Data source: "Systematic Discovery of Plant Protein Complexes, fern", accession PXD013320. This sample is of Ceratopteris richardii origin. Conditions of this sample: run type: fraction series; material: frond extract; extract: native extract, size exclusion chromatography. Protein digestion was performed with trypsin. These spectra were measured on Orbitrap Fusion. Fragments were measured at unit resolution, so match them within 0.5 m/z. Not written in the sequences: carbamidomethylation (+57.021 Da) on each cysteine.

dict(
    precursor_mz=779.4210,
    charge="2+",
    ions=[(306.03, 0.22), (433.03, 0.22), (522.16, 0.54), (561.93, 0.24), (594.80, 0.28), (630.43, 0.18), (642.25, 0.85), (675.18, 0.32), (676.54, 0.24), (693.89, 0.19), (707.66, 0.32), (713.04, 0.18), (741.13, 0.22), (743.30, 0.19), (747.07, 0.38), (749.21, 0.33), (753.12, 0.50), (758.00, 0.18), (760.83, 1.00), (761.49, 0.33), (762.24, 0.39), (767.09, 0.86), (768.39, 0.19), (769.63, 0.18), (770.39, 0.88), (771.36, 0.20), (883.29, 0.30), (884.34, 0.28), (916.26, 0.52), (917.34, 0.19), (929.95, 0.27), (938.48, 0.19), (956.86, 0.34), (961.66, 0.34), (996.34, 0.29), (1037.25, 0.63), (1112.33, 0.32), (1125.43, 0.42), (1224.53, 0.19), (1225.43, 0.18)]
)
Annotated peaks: 642.25 y6; 883.29 y8 +IQ; 996.34 y9 +L; 1125.43 y10 +E; 1224.53 y11 +V; 433.03 b3 +M[+15.9949]WV; 561.93 b4 +E; 675.18 b5 +L; 916.26 b7 +IQ; 1112.33 b9 +PV; 306.03 a2; 917.34 b7 M+1; 1225.43 y11 M+1
Best hit: M[+15.9949]WVELIQPVAVEK
Assignment confidence: 0.99
Elemental formula: C72H116N16O20S | Explained intensity: 30% | Bond coverage: 6 of 12 | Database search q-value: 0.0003 | Taxon: Ceratopteris richardii | Residues the ladder does not order: M1-W2, I6-Q7, P8-V9, A10-K13